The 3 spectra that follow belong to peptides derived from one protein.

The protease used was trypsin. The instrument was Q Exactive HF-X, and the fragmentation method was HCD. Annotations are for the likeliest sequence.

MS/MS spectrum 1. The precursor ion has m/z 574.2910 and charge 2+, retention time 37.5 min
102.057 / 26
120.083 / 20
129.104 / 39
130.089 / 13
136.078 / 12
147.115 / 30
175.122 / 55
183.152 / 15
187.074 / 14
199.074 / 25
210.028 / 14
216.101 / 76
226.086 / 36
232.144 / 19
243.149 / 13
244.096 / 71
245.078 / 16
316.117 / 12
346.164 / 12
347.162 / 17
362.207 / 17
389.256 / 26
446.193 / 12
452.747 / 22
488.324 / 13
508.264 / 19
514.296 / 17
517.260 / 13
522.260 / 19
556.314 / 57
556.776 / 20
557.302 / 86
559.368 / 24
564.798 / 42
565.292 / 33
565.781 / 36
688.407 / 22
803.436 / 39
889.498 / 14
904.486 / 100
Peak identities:
147.115	y1
389.256	y3
488.324	y4
559.368	y5
688.407	y6
803.436	y7
904.486	y8
452.747	y8^2
244.096	b2
129.104	y1-18
130.089	y1-17
508.264	y9-18^2
226.086	b2-18
216.101	a2
565.781	precursor-17^2
243.149	internal NK
245.078	internal DE
316.117	internal DEA
102.057	E immonium
First choice: NETDEAVNKK - 0.99

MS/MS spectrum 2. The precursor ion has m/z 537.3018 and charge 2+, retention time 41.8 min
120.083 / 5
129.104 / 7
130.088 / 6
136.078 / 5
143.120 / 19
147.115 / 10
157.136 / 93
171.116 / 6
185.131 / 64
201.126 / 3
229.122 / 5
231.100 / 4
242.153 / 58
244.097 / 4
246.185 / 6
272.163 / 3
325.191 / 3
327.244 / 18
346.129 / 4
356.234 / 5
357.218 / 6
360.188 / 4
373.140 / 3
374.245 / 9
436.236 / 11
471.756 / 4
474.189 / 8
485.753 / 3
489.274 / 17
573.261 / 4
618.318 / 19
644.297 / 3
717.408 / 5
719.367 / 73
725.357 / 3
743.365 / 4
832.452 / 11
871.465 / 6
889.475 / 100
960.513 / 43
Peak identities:
147.115	y1
246.185	y2
374.245	y3
489.274	y4
618.318	y5
719.367	y6
360.188	y6^2
832.452	y7
889.475	y8
960.513	y9
185.131	b2
242.153	b3
129.104	y1-18
130.088	y1-17
356.234	y3-18
357.218	y3-17
871.465	y8-18
436.236	y8-18^2
471.756	y9-18^2
157.136	a2
143.120	internal GL-28
171.116	internal GL
231.100	internal TE
244.097	internal DQ
272.163	internal GLT
346.129	internal TED
373.140	internal EDQ
474.189	internal TEDQ
First choice: LAGLTEDQVK - 0.99

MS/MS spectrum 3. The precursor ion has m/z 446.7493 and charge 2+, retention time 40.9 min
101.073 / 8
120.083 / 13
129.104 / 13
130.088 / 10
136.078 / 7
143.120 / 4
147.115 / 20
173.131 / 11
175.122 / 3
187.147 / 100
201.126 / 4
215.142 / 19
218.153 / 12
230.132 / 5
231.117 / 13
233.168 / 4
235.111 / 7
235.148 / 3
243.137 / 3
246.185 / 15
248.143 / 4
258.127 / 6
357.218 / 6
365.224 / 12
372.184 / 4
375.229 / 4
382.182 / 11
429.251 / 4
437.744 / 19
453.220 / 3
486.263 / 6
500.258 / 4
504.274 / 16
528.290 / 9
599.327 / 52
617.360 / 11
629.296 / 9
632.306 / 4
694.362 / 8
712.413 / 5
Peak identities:
147.115	y1
246.185	y2
375.229	y3
504.274	y4
617.360	y5
129.104	y1-18
130.088	y1-17
357.218	y3-18
486.263	y4-18
258.127	b2-18
500.258	b4-18
629.296	b5-18
101.073	a1
248.143	a2
437.744	precursor-18^2
372.184	internal IEE
120.083	F immonium
First choice: QFIEEVK - 0.99

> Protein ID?
Triosephosphate isomerase (tpiA, A0A1D2K0X9, Brochothrix thermosphacta).

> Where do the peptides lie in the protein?
QFIEEVK (21-27), NETDEAVNKK (103-112), LAGLTEDQVK (151-160).

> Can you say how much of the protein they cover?
Coverage by residue: 27 of 251 (11%).